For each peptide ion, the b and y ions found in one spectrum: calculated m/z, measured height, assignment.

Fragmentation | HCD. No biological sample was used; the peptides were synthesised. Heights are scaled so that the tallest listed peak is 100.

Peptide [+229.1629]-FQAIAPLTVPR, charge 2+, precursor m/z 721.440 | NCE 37
175.119	18	y1
272.172	45	y2
371.240	9	y3
377.239	54	b1
472.288	7	y4
505.297	50	b2
576.334	58	b3
585.372	2	y5
682.425	33	y6
689.418	60	b4
753.462	33	y7
760.456	100	b5
857.508	2	b6
866.546	21	y8
937.583	28	y9
970.592	9	b7
1065.641	32	y10
1071.640	12	b8
1170.708	4	b9

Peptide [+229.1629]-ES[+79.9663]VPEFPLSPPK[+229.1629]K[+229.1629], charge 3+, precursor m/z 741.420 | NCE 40
359.213	26	b1
376.276	52	y1
415.797	12	y3²⁺
464.323	100	y4²⁺
507.839	28	y5²⁺
526.211	9	b2
564.381	2	y6²⁺
612.908	33	y7²⁺
625.280	11	b3
686.442	12	y8²⁺
733.534	7	y2
799.490	13	y10²⁺
830.586	28	y3
851.375	15	b5
927.639	64	y4
998.443	12	b6
1014.671	19	y5
1127.755	4	y6
1224.808	8	y7

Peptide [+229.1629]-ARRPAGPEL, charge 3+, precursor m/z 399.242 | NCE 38
132.102	93	y1
307.208	21	b3²⁺
355.735	7	b4²⁺
391.253	64	b5²⁺
419.764	100	b6²⁺
457.308	7	b2
468.290	36	b7²⁺
532.812	50	b8²⁺

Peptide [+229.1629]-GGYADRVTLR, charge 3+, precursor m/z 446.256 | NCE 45
175.119	100	y1
287.192	12	b1
288.203	14	y2
322.714	13	y5²⁺
344.213	55	b2
380.227	1	y6²⁺
389.251	27	y3
415.746	3	y7²⁺
425.224	21	b6²⁺
474.759	2	b7²⁺
488.319	26	y4
497.277	1	y8²⁺
507.276	49	b3
525.282	4	b8²⁺
525.788	2	y9²⁺
578.314	15	b4
693.341	25	b5
849.442	3	b6

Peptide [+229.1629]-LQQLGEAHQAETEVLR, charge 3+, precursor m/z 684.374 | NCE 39
175.119	52	y1
288.203	10	y2
343.254	25	b1
387.271	25	y3
471.313	39	b2
516.314	10	y4
541.783	25	y9²⁺
553.811	25	b8²⁺
577.302	5	y10²⁺
599.371	74	b3
617.362	39	y5
617.841	33	b9²⁺
653.359	13	b10²⁺
670.334	3	y12²⁺
712.456	33	b4
717.881	8	b11²⁺
746.404	34	y6
769.477	38	b5
817.441	100	y7
832.926	7	b13²⁺
882.460	3	b14²⁺
898.520	87	b6
945.500	72	y8
969.557	77	b7
1082.559	18	y9
1106.616	5	b8
1153.596	7	y10
1282.639	2	y11
1339.660	8	y12
1452.744	2	y13

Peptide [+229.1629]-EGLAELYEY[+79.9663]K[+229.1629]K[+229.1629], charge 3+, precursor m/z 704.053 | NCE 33
359.213	59	b1
367.270	14	y2²⁺
376.276	75	y1
416.234	18	b2
488.785	61	y3²⁺
529.318	42	b3
553.307	25	y4²⁺
600.355	28	b4
634.838	47	y5²⁺
691.380	100	y6²⁺
729.398	75	b5
733.534	11	y2
755.902	17	y7²⁺
791.420	36	y8²⁺
842.482	42	b6
847.962	13	y9²⁺
867.941	18	b10²⁺
876.473	53	y10²⁺
1005.545	18	b7
1105.606	8	y4
1134.588	21	b8

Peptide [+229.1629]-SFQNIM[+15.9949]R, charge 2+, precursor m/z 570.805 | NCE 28
175.119	100	y1
317.202	31	b1
322.154	5	y2
435.238	2	y3
464.271	14	b2
549.281	4	y4
592.329	13	b3
677.340	2	y5
706.372	25	b4
819.456	24	b5
824.408	5	y6
966.492	12	b6

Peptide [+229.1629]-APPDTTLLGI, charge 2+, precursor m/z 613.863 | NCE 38
132.102	9	y1
189.123	22	y2
301.207	34	b1
302.207	14	y3
398.260	14	b2
610.340	62	b4
711.387	28	b5
812.435	100	b6
925.519	39	b7
926.519	12	y9
1038.603	3	b8
1095.625	3	b9

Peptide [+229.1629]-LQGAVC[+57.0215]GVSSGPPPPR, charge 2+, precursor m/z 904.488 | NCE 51
175.119	32	y1
272.172	13	y2
343.254	71	b1
369.224	21	y3
466.277	18	y4
471.313	52	b2
528.334	69	b3
563.330	14	y5
599.371	100	b4
620.352	6	y6
698.440	39	b5
707.383	4	y7
794.416	2	y8
858.471	18	b6
915.492	31	b7
950.505	1	y10
1014.560	4	b8
1101.592	3	b9

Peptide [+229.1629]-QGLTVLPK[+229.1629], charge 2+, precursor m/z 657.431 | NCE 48
358.229	53	b1
376.276	37	y1
415.250	58	b2
473.328	100	y2
528.334	50	b3
586.413	9	y3
629.382	62	b4
728.450	19	b5
841.534	3	b6

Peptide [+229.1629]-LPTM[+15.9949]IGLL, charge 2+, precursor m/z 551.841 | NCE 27
132.102	7	y1
245.186	18	y2
302.207	5	y3
343.254	5	b1
415.292	4	y4
541.355	7	b3
688.390	66	b4
801.474	18	b5
858.496	100	b6
971.580	13	b7

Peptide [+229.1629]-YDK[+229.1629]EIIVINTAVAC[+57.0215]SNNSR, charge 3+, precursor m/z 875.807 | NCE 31
175.119	9	y1
497.784	21	b4²⁺
508.260	8	b2
554.326	32	b5²⁺
577.269	8	y5
610.868	63	b6²⁺
660.402	100	b7²⁺
716.944	58	b8²⁺
737.299	16	y6
773.966	35	b9²⁺
808.337	34	y7
824.490	26	b10²⁺
860.008	25	b11²⁺
907.405	29	y8
909.542	16	b12²⁺
945.061	8	b13²⁺
978.442	22	y9
1059.581	12	y17²⁺
1079.490	21	y10
1107.645	5	b5
1193.533	41	y11
1220.729	9	b6
1226.151	6	b18²⁺
1306.617	22	y12
1319.797	6	b7
1405.685	11	y13

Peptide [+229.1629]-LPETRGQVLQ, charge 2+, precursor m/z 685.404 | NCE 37
147.076	21	y1
260.160	15	y2
343.254	99	b1
359.229	1	y3
413.753	6	b5²⁺
440.307	1	b2
506.293	11	b7²⁺
514.280	2	y9²⁺
555.827	20	b8²⁺
569.350	22	b3
612.369	27	b9²⁺
670.397	7	b4
700.410	2	y6
801.458	29	y7
883.520	2	b6
930.500	2	y8
1027.553	100	y9
1110.647	2	b8
1223.731	2	b9

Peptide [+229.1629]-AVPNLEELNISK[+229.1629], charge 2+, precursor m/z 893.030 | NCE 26
301.207	21	b1
376.276	9	y1
400.276	100	b2
463.308	16	y2
576.392	5	y3
611.371	4	b4
690.435	9	y4
693.396	10	y10²⁺
724.456	5	b5
742.930	10	y11²⁺
803.519	8	y5
853.498	7	b6
932.561	8	y6
982.541	6	b7
1061.604	6	y7
1095.625	4	b8
1174.688	2	y8
1209.668	5	b9
1322.752	7	b10
1385.784	75	y10
1409.784	3	b11
1484.852	7	y11